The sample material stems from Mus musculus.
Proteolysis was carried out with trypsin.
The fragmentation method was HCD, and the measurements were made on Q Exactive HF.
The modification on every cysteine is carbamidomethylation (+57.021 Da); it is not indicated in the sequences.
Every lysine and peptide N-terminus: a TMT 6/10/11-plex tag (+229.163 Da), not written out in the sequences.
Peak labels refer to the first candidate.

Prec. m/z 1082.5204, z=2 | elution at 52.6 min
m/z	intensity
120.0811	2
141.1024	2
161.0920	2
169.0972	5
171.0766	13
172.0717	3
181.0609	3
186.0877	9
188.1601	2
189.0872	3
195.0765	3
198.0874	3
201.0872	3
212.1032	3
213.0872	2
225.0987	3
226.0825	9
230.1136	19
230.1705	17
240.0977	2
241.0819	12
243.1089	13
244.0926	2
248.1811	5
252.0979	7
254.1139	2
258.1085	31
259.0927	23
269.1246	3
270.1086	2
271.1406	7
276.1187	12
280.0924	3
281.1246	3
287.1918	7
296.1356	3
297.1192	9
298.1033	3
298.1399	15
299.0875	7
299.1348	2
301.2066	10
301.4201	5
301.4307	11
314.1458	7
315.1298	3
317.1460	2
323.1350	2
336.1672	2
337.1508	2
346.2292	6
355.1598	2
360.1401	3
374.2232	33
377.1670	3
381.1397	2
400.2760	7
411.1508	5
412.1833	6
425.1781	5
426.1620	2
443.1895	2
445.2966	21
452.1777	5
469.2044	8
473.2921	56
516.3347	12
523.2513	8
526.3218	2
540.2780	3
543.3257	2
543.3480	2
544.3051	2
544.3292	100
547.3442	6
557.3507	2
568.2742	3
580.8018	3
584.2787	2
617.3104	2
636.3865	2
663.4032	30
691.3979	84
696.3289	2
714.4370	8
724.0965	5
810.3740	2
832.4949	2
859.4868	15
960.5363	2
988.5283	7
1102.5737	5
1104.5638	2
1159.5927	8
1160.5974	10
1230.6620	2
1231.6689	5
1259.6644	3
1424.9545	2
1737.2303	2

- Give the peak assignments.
  120.0811: F immonium; 141.1024: int. PA-CO; 161.0920: int. ST-CO; 169.0972: int. PA; 171.0766: int. ST-H2O; 172.0717: int. NG; 186.0877: int. NA; 189.0872: int. ST; 201.0872: int. AE; 212.1032: int. TQ-H2O; 226.0825: int. EN-H2O; 230.1136: int. TQ; 230.1705: whole tag; 243.1089: int. QN; 244.0926: int. EN; 258.1085: y2-H2O; 259.0927: y2-NH3; 271.1406: int. NGV; 276.1187: y2; 287.1918: b1; 297.1192: int. AEN-H2O; 298.1399: int. PAE; 299.1348: int. STQ-H2O; 314.1458: int. QNA; 315.1298: int. AEN; 317.1460: int. STQ; 346.2292: a2; 360.1401: y3-NH3; 374.2232: b2; 377.1670: y3; 412.1833: int. PAEN; 443.1895: int. QNAE; 445.2966: a3; 469.2044: int. PAENG; 473.2921: b3; 516.3347: a4; 526.3218: b4-H2O; 544.3292: b4; 568.2742: int. PAENGV; 663.4032: a5; 691.3979: b5; 859.4868: b7; 960.5363: a8; 988.5283: b8; 1102.5737: b9; 1159.5927: b10; 1160.5974: b10 isotope

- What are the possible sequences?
  GSVAFPAENGVQNAESTQE - secure

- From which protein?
  Pro-MCH (Pmch, P56942), residues 110 to 128.